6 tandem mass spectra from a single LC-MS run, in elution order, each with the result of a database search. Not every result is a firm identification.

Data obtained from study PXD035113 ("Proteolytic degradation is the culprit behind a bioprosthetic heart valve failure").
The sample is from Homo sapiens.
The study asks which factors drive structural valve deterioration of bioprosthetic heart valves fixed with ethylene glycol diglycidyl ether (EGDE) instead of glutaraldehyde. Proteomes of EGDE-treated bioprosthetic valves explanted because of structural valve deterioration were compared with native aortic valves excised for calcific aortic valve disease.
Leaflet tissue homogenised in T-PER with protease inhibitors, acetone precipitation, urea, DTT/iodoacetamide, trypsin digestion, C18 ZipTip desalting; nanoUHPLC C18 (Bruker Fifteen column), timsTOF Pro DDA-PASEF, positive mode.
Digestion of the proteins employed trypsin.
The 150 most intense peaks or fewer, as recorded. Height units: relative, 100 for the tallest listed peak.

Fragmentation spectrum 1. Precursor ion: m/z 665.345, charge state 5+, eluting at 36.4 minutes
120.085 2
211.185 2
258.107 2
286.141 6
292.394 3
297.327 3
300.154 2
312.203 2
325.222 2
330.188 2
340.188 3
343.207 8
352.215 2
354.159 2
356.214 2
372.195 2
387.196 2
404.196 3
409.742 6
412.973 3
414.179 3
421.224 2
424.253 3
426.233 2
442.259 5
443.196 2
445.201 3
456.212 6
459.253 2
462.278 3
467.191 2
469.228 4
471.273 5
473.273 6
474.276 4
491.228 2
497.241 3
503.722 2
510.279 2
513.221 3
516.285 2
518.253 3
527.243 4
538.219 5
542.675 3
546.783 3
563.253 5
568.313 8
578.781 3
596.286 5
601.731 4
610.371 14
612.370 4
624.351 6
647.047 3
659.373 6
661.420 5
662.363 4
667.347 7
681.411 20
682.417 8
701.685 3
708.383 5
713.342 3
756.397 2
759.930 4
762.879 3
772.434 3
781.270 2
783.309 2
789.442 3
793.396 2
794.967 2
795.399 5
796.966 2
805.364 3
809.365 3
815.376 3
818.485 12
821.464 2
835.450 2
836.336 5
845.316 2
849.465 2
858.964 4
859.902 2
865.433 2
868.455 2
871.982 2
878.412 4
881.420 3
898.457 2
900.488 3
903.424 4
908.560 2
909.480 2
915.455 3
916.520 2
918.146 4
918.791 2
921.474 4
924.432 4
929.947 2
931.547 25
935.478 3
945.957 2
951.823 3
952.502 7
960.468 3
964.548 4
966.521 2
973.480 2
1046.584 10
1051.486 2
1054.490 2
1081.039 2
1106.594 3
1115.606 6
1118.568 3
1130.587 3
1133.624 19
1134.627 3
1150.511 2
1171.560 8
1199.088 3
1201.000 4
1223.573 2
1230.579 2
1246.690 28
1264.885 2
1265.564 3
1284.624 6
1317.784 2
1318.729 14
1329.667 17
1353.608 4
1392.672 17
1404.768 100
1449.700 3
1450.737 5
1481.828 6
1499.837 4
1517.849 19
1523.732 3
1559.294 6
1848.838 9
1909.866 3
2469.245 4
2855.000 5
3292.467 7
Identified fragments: 610.371 y4, 681.411 y5, 818.485 y6, 409.742 y6++, 931.547 y7, 1046.584 y8, 1133.624 y9, 1246.690 y10, 659.373 y11++, 1404.768 y12, 1517.849 y13, 568.313 y15+++, 900.488 y16++, 1081.039 y19++, 1130.587 y20++, 1199.088 y21++, 918.146 y25+++, 951.823 y26+++, 286.141 b3, 756.397 b8, 1392.672 b14, 1523.732 b15, 903.424 b18++, 881.420 b26+++, 1115.606 y9-H2O, 1499.837 y13-H2O, 667.347 b7-H2O, 909.480 b10-NH3, 258.107 ADA internal, 300.154 DAL internal, 414.179 MPNA internal, 467.191 HVDD internal, 682.417 y5 13C, 1134.627 y9 13C
Peptide call: VADALTNAVAHVDDMPNALSALSDLHAH[+57.0215]KLR
ID confidence: 45%
Alternative assignments: VADALTNAVAHVDDMPNALSALSDLHAHK[+57.0215]LR, probability 25%
Precursor neutral mass: 3321.689 Da

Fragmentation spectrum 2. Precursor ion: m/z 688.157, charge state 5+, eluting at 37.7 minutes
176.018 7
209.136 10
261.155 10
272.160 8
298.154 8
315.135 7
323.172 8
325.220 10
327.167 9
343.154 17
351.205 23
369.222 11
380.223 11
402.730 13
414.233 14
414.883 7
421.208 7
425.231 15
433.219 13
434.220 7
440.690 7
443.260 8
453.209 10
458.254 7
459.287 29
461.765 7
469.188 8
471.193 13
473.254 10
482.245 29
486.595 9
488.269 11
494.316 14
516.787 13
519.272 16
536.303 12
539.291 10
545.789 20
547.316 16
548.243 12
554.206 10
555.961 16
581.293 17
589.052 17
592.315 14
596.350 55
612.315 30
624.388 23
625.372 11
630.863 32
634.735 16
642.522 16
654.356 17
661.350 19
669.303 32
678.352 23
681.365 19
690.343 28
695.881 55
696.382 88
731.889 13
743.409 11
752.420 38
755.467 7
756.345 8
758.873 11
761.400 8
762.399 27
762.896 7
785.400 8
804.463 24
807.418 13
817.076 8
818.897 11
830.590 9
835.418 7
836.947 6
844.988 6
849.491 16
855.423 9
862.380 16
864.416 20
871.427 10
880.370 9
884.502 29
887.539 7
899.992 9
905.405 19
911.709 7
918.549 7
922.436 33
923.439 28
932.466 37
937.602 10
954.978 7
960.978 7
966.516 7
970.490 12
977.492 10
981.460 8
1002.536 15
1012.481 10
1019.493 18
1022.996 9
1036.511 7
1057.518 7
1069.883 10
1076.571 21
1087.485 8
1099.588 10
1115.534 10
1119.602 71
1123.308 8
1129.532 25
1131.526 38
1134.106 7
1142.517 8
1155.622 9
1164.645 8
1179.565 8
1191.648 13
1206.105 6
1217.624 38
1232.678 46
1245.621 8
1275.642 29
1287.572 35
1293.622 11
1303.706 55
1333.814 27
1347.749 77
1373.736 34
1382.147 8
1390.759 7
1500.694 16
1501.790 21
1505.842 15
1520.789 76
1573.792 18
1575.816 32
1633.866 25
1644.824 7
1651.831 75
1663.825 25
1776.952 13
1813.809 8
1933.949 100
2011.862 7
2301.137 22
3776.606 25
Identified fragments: -
Peptide call: unassigned
Precursor neutral mass: 3435.749 Da

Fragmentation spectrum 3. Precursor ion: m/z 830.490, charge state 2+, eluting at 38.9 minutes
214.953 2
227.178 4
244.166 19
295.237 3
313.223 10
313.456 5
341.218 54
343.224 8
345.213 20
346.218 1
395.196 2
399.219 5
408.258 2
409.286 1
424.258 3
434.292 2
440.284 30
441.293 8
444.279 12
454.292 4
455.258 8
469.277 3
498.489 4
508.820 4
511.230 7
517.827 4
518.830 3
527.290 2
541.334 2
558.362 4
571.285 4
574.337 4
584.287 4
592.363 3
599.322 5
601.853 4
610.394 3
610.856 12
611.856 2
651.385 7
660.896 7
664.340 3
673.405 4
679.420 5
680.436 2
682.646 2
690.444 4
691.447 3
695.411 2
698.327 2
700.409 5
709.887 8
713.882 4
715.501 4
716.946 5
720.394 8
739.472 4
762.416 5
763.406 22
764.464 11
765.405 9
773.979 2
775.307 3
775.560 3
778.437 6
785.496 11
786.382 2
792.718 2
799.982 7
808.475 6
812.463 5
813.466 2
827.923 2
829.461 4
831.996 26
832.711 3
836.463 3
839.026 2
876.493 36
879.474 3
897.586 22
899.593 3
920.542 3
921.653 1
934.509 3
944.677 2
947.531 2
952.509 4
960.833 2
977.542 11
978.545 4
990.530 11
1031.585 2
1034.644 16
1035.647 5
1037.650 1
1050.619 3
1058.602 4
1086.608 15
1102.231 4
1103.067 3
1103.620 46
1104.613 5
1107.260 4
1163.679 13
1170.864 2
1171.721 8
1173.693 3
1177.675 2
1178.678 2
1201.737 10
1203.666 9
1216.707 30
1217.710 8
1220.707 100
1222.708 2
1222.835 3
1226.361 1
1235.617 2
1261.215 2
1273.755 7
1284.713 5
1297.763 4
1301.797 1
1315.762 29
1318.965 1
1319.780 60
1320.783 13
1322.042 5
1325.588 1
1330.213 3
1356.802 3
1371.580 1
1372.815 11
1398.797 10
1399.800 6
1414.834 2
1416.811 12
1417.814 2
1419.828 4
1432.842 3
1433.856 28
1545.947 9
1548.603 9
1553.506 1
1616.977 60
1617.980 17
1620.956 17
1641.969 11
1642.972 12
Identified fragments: 244.166 y2, 345.213 y3, 444.279 y4, 897.586 y8, 1034.644 y9, 517.827 y9++, 1163.679 y10, 1220.707 y11, 610.856 y11++, 1319.780 y12, 1432.842 y13, 1545.947 y14, 341.218 b3, 440.284 b4, 763.406 b7, 876.493 b8, 990.530 b9, 1103.620 b10, 1216.707 b11, 1315.762 b12, 1416.811 b13, 508.820 y9-H2O++, 1203.666 y11-NH3, 601.853 y11-H2O++, 651.385 y12-H2O++, 1414.834 y13-H2O, 764.464 y14-H2O++, 1086.608 b10-NH3, 1297.763 b12-H2O, 1398.797 b13-H2O, 700.409 b13-NH3++, 313.223 a3, 346.218 y3 13C, 1035.647 y9 13C, 1217.710 b11 13C, 1320.783 y12 13C, 1399.800 b13-H2O 13C, 1417.814 b13 13C
Peptide call: [+43.0058]-ALLVGEHLNIIVTPK
ID confidence: 85%
PTMs: carbamylation on the N-terminus | Monoisotopic mass: 1658.9719 Da | Protein match: Complement C5 (C5, P01031) | Precursor neutral mass: 1658.965 Da

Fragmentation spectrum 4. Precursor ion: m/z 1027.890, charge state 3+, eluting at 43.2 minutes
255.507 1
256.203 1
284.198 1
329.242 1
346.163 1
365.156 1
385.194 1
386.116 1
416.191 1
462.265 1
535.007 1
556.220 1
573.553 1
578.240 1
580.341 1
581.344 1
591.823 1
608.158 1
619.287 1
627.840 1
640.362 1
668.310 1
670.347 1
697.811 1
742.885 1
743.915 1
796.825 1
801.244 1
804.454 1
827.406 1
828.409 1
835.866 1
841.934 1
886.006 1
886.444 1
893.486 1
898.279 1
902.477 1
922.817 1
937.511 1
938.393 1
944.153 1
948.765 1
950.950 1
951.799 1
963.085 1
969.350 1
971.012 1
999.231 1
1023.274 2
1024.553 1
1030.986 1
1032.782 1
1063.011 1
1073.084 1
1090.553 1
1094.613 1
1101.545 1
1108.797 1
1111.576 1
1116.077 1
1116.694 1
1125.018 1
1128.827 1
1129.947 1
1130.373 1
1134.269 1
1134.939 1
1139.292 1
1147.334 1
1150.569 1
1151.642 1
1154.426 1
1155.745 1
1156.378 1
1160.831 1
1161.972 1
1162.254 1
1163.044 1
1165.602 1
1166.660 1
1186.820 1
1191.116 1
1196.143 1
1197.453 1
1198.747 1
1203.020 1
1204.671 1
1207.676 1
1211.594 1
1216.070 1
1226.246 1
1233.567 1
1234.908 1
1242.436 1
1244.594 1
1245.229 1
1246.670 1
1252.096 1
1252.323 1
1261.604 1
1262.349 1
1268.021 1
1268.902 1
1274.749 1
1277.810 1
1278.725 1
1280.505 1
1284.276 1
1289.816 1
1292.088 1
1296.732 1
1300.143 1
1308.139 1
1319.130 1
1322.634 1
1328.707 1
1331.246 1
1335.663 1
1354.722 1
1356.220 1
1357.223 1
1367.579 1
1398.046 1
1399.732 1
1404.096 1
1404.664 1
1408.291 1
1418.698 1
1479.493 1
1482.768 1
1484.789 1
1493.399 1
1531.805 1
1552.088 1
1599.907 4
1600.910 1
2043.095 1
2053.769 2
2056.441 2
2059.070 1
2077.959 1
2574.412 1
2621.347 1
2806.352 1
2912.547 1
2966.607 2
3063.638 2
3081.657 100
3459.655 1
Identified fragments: 462.265 y4, 670.347 y6, 937.511 y9, 1482.768 y14, 902.477 y17++, 2574.412 y24, 1484.789 y27++, 668.310 b5, 1094.613 b9, 1207.676 b10, 1278.725 b11, 743.915 b13++, 1599.907 b14, 1073.084 b19++, 3081.657 precursor, 1600.910 b14 13C
Peptide call: LLSH[+57.0215]C[+57.0215]LLVTLAAHLPAEFTPAVHASLDK
ID confidence: 15%
Alternative assignments: LLSHC[+57.0215]LLVTLAAH[+57.0215]LPAEFTPAVHASLDK, probability 10%; [+57.0215]-LLSHC[+57.0215]LLVTLAAHLPAEFTPAVHASLDK, probability 10%
Precursor neutral mass: 3080.648 Da

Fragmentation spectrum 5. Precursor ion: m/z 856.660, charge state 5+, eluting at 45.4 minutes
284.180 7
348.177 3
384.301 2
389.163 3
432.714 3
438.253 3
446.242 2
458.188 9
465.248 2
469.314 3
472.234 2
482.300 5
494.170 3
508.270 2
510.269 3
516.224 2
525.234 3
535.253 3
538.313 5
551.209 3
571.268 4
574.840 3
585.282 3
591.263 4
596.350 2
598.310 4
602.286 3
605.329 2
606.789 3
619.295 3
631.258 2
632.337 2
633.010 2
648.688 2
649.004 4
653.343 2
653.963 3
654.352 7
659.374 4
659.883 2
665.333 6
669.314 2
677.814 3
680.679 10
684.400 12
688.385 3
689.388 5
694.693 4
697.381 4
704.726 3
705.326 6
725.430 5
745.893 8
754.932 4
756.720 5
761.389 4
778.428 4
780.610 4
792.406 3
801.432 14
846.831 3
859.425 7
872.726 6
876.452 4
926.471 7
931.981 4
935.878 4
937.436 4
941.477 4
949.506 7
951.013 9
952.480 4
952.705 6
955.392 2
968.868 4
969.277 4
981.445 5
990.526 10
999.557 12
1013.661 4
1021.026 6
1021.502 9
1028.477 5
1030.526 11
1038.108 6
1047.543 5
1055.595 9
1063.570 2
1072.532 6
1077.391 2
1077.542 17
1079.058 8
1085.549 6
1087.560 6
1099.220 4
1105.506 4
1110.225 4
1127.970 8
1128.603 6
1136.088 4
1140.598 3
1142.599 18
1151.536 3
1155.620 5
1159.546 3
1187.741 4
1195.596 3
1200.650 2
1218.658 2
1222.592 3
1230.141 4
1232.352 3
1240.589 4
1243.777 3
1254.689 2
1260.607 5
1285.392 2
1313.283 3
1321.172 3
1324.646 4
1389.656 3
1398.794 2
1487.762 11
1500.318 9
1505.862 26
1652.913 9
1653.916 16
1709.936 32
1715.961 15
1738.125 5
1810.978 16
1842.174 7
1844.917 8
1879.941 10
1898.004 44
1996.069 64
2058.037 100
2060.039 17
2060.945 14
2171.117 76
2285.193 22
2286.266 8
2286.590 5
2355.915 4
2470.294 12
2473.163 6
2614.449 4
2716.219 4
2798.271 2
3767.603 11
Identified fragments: 482.300 y4, 684.400 y6, 596.350 y11++, 1505.862 y15, 1652.913 y16, 1709.936 y17, 1810.978 y18, 1898.004 y19, 949.506 y19++, 1055.595 y21++, 1715.961 y33++, 1159.546 b10, 1085.549 b19++, 876.452 b24+++, 1087.560 b31+++, 990.526 y20-NH3++, 1218.658 y24-NH3++, 525.234 b5-CH4SO, 571.268 b10-H2O++, 2058.037 b39-H2O++, 458.188 LNDD internal, 1653.916 y16 13C
Peptide call: M[+15.9949]TDKN[-17.0265]FLGRPVEVLLNDDLIVSTGFGSGLATVHVTTVVHK
ID confidence: 20%
Alternative assignments: M[+15.9949]TDKNFLGRPVEVLLN[-17.0265]DDLIVSTGFGSGLATVHVTTVVHK, probability 10%
Precursor neutral mass: 4278.264 Da

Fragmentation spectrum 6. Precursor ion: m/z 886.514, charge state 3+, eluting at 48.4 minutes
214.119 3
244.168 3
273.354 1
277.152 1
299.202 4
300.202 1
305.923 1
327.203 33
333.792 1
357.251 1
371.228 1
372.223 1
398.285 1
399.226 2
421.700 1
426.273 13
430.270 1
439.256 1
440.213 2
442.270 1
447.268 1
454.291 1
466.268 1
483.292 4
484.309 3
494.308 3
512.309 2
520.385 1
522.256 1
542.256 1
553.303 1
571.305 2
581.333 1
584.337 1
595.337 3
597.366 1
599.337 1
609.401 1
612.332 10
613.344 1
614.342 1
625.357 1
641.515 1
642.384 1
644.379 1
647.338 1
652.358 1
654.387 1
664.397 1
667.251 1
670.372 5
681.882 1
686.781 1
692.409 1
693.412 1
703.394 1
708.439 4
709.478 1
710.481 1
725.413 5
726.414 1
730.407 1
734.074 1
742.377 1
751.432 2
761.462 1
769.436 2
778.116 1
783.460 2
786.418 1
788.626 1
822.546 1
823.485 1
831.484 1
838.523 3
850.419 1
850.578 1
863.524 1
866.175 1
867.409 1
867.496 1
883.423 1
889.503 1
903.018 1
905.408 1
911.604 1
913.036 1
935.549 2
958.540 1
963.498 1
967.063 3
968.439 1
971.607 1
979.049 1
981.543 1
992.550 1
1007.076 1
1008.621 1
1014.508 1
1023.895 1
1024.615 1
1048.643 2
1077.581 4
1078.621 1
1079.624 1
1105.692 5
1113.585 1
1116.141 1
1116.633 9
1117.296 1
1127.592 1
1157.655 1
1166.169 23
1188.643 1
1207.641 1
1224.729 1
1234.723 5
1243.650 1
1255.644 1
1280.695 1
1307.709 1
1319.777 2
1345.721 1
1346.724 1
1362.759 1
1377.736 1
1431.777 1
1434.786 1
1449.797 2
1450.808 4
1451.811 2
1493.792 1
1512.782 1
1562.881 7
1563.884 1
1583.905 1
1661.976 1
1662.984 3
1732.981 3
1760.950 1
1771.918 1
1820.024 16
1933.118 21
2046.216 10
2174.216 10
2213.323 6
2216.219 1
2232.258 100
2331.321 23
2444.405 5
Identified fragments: 244.168 y2, 357.251 y3, 494.308 y4, 708.439 y6, 935.549 y8, 1048.643 y9, 1105.692 y10, 1234.723 y11, 1362.759 y12, 681.882 y12++, 1449.797 y13, 1562.881 y14, 1661.976 y15, 831.484 y15++, 1732.981 y16, 1820.024 y17, 1933.118 y18, 967.063 y18++, 2046.216 y19, 2232.258 y21, 1116.633 y21++, 2331.321 y22, 1166.169 y22++, 2444.405 y23, 214.119 b2, 327.203 b3, 426.273 b4, 483.292 b5, 612.332 b6, 725.413 b7, 1345.721 y12-NH3, 1431.777 y13-H2O, 958.540 y18-NH3++, 1157.655 y22-NH3++, 299.202 a3, 584.337 a6, 371.228 LSAV internal, 399.226 LVGE internal, 300.202 a3 13C, 726.414 b7 13C, 1346.724 y12-NH3 13C, 1563.884 y14 13C
Peptide call: [+43.0058]-GLLVGEILSAVLSQEGINILTHLPK
ID confidence: 90%
PTMs: carbamylation on the N-terminus | Monoisotopic mass: 2656.5164 Da | Protein match: Complement C5 (C5, P01031) | Precursor neutral mass: 2656.520 Da